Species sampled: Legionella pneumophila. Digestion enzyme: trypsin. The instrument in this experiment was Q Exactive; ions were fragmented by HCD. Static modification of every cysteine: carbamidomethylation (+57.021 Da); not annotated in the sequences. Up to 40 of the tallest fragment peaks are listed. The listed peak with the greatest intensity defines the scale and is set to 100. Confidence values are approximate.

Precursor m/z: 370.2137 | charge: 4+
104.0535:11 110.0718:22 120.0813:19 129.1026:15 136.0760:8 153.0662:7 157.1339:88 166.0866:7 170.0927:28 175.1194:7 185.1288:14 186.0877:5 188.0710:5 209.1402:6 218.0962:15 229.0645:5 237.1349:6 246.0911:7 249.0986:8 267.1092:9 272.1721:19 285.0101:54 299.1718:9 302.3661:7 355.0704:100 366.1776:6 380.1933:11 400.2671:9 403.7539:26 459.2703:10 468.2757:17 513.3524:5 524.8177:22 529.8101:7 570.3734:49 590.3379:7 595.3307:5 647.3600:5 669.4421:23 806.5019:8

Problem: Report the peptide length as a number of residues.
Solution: It contains 13 residues.

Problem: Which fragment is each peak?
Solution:
  104.05 Imm-M
  110.07 Imm-H
  157.13 a2
  175.12 y1
  185.13 b2
  209.14 int(HV-CO)
  218.10 int(NM-CO)
  237.13 int(HV)
  246.09 int(NM)
  249.10 int(EH-H2O)
  267.11 int(EH)
  272.17 y2
  299.17 b3
  366.18 int(EHV)
  380.19 int(LEH)
  400.27 y3
  403.75 y7++
  459.27 y8-H2O++
  468.28 y8++
  513.35 y4
  524.82 y9++
  570.37 y5
  590.34 y10++
  595.33 b11-NH3++
  647.36 y11++
  669.44 y6
  806.50 y7

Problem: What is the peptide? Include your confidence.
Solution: AINMLEHVGLKPR (prob. 99%)

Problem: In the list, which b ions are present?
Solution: b2 and b3.